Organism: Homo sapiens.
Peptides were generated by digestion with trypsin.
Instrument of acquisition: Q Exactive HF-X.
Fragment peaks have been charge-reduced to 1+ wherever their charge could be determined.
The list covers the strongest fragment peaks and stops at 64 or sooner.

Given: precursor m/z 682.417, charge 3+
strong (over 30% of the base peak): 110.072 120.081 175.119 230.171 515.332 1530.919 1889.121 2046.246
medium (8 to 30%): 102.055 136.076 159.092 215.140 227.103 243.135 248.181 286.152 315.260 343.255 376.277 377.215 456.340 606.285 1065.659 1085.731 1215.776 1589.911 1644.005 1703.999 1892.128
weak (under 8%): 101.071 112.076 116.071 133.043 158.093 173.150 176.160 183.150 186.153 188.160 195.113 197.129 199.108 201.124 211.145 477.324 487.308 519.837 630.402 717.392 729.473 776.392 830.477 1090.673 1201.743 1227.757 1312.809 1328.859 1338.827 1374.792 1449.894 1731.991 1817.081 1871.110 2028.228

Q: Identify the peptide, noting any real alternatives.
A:
1. [TMT6plex]-LLSSVK[TMT6plex]EISDIVQR [99%]

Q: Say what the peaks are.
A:
| m/z | ion |
|---|---|
| 101.071 | imm(Q) |
| 102.055 | imm(E) |
| 158.093 | y1-NH3+ |
| 175.119 | y1+ |
| 230.171 | intact tag |
| 286.152 | y2-NH3+ |
| 315.260 | a1+ |
| 343.255 | b1+ |
| 456.340 | b2+ |
| 515.332 | y4+ |
| 630.402 | b4+ |
| 717.392 | y6+ |
| 729.473 | b5+ |
| 830.477 | y7+ |
| 1215.776 | b7+ |
| 1328.859 | b8+ |
| 1530.919 | b10+ |
| 1589.911 | y12+ |
| 1644.005 | b11+ |

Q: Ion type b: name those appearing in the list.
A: b1, b2, b4, b5, b7, b8, b10 and b11.

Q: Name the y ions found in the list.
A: y1, y4, y6, y7 and y12.

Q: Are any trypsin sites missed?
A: Missed after K6; count 1.

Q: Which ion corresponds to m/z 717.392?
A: The signal at m/z 717.392 corresponds to y6+, namely the last 6 residues (SDIVQR), charge 1+.